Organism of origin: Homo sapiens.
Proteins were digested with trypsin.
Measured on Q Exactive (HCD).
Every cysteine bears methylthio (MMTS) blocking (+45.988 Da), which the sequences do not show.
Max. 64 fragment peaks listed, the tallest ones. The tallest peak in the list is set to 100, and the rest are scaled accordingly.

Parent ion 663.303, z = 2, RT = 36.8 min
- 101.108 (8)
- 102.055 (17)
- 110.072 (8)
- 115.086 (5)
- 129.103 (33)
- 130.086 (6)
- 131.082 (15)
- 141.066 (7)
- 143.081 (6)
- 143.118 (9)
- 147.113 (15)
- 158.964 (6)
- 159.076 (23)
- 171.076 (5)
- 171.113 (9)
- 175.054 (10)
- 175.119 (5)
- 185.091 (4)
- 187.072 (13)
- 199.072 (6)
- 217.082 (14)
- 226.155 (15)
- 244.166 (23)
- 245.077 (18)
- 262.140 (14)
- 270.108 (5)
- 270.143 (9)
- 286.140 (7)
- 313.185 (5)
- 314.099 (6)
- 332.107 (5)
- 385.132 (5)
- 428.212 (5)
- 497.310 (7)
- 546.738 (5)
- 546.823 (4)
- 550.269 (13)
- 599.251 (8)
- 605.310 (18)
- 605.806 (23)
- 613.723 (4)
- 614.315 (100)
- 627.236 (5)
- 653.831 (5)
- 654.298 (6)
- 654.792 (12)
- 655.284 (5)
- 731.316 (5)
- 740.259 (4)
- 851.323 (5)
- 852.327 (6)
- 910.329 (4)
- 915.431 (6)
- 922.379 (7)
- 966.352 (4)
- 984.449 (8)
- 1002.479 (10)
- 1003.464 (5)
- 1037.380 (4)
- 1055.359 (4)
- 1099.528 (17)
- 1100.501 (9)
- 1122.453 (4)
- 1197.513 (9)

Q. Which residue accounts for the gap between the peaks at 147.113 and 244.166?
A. gap=97.053; residue=proline (P); residue mass=97.053

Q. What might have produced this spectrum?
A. KPSDSTDLAS[Phospho]PK (confidence 0.90)

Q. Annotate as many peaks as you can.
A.
101.108,a1
129.103,y1-H2O
130.086,y1-NH3
147.113,y1
185.091,int. PS
199.072,int. TD-H2O
217.082,int. TD
226.155,b2
244.166,y2
313.185,b3
428.212,b4
497.310,y5-H3PO4
550.269,y11-H3PO4²⁺
599.251,y11²⁺
614.315,precursor-H3PO4²⁺
654.298,precursor-H2O²⁺
654.792,precursor-NH3²⁺
731.316,b7
915.431,b9
984.449,b10-H3PO4
1002.479,y10-H3PO4
1099.528,y11-H3PO4
1197.513,y11

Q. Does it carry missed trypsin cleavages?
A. No, none.

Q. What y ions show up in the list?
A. y1, y2 and y11.

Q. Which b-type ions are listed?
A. b2, b3, b4, b7 and b9.

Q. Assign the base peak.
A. Ion: precursor-H3PO4²⁺. m/z: 614.315. Corresponds to the whole peptide after loss of phosphoric acid.